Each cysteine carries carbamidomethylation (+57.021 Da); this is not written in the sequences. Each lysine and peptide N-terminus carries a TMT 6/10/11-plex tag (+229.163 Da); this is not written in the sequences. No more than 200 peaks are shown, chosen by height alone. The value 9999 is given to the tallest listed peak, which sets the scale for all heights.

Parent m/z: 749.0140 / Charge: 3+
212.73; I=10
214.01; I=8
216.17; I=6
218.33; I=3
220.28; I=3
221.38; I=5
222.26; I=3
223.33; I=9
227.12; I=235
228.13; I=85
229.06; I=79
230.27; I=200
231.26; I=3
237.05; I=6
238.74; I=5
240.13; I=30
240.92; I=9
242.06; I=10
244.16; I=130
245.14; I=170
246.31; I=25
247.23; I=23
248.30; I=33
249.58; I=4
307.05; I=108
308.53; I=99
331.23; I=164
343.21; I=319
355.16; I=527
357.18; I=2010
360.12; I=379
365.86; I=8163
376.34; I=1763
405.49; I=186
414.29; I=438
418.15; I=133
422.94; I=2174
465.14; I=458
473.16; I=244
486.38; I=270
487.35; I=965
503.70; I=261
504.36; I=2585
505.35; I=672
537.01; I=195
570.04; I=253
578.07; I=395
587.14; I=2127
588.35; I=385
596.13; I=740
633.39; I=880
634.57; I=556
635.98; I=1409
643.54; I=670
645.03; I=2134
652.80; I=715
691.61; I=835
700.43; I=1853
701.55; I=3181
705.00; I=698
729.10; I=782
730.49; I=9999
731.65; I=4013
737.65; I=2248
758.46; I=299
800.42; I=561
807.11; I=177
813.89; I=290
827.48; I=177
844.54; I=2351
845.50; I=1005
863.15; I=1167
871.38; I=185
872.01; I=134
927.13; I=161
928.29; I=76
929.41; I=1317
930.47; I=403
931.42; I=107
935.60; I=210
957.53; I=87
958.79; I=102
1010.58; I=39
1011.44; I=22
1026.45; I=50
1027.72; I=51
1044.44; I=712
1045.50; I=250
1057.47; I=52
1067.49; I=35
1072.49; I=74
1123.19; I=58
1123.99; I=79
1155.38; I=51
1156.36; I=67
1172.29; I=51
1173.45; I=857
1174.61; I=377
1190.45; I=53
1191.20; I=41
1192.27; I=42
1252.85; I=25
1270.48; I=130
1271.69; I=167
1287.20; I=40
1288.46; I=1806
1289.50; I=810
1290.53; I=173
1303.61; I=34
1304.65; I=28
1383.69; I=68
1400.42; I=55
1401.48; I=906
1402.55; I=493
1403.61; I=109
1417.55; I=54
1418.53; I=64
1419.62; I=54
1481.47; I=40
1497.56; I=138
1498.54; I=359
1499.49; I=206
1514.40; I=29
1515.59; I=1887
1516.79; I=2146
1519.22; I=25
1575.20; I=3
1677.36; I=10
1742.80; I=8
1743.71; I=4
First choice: TSS[Phospho]TNEDEDLNPEQK (65%); TS[Phospho]STNEDEDLNPEQK (20%); TSST[Phospho]NEDEDLNPEQK (10%)
Positional isomers that this scan does not fully resolve.
Protein: Transcription factor 12 (TCF12, Q99081); Protein positions: 557-571; Protein's organism: Homo sapiens; Measured neutral mass: 2244.020 Da
Peak assignments, taking the likeliest candidate:
mz,ion
730.49,y4
365.86,y4^2
731.65,y4 iso1
701.55,b10^2
504.36,y2
844.54,y5
422.94,y5^2
645.03,b9^2
587.14,b8^2
1515.59,b11
1288.46,b9
376.34,y1
635.98,b9-H2O^2
929.41,b6
845.50,y5 iso1
487.35,y2-NH3 or b3-H3PO4
1401.48,b10
633.39,y3
1173.45,b8
1289.50,b9 iso1
1044.44,b7
505.35,y2 iso1
800.42,b5
1402.55,b10 iso1
930.47,b6 iso1
1174.61,b8 iso1
1498.54,b11-NH3
486.38,y2-H2O
1045.50,b7 iso1
935.60,b14^2
1499.49,b11-NH3 iso1
1303.61,b10-H3PO4
1304.65,b10-H3PO4 iso1

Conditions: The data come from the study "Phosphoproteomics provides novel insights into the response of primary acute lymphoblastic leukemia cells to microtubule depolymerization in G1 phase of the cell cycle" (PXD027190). This one is from Homo sapiens. The study asks which protein expression and phosphorylation changes follow microtubule depolymerization by vincristine in G1-phase primary acute lymphoblastic leukemia cells. Elutriated G1 cells were treated with vehicle or vincristine for 12 h, with or without palbociclib pretreatment to block death induction, in biological triplicate and measured by TMT-multiplexed phosphoproteomics and total proteomics. Proteolysis: trypsin. Instrument | Orbitrap Fusion Lumos. Fragment tolerance: 0.5 m/z.